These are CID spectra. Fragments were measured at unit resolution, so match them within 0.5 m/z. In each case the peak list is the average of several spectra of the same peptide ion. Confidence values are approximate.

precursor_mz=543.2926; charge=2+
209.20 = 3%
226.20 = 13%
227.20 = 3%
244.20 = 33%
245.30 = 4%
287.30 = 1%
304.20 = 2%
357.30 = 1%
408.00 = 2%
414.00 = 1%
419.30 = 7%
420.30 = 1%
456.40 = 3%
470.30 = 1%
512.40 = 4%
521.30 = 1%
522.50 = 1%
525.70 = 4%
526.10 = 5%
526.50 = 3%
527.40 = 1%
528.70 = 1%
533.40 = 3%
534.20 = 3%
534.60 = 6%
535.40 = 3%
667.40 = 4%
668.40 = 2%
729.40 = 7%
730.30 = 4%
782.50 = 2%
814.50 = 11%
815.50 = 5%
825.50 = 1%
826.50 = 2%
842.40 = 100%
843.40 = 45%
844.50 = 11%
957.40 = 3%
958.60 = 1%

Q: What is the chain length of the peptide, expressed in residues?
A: Residue count: 8.

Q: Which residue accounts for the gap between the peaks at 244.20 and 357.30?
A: The spacing of 113.10 matches leucine or isoleucine (L/I), whose residue mass is 113.08.

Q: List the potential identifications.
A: FRDYFIPK
Est. probability: 0.99

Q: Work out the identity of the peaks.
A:
226.20 y2-18
244.20 y2
304.20 b2
357.30 y3
419.30 b3
420.30 b3 13C
667.40 y5
668.40 y5 13C
729.40 b5
730.30 b5 13C
782.50 y6
814.50 a6
842.40 b6
843.40 b6 13C

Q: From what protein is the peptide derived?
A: Cytochrome P450 2C12, female-specific (Cyp2c12, P11510), residues 376 to 383.

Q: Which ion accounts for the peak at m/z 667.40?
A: The peak at m/z 667.40 is assigned to y5, which represents the last 5 residues (YFIPK), charge 1+.

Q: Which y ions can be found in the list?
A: y2, y3, y5 and y6.

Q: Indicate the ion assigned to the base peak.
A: The ion b6 gives the peak at m/z 842.40; it corresponds to the first 6 residues (FRDYFI), charge 1+.